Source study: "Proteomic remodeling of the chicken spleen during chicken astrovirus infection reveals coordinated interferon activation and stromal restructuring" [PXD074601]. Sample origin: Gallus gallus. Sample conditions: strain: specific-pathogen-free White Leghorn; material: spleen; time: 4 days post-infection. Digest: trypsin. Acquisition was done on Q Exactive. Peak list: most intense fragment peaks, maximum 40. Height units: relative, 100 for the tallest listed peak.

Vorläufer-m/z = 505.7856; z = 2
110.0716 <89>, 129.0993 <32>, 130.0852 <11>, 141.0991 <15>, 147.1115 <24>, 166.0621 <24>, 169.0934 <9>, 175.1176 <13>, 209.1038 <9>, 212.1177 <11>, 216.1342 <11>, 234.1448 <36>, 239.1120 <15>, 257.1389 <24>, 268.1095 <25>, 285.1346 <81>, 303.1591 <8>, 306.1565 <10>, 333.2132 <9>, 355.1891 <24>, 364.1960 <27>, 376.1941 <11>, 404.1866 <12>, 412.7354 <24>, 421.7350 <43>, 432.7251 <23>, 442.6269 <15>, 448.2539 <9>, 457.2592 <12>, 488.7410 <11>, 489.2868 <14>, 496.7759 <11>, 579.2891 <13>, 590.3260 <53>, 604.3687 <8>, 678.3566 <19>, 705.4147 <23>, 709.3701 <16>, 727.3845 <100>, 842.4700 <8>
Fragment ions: 147.1115 y1 +K, 234.1448 y2 +S, 333.2132 y3 +V, 604.3687 y6 +TAV, 705.4147 y7 +T, 842.4700 y8 +H, 457.2592 y9 2+ +A, 306.1565 b3 +PAH, 579.2891 b6 +TTA, 678.3566 b7 +V, 130.0852 y1-NH3, 216.1342 y2-H2O, 412.7354 y8-H2O 2+, 448.2539 y9-H2O 2+, 496.7759 prec-H2O 2+, 209.1038 internal AH, 239.1120 internal HT, 110.0716 immonium H
ID: PAHTTAVVSK
Certainty: confident
Modified residues: none
Formula: C44H75N13O14
Intensity explained: 37%
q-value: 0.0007
Protein match: Caldesmon (CALD1, P12957)
Protein positions: 623-632
Organism: Gallus gallus
Stretches of unproven order: T5-A6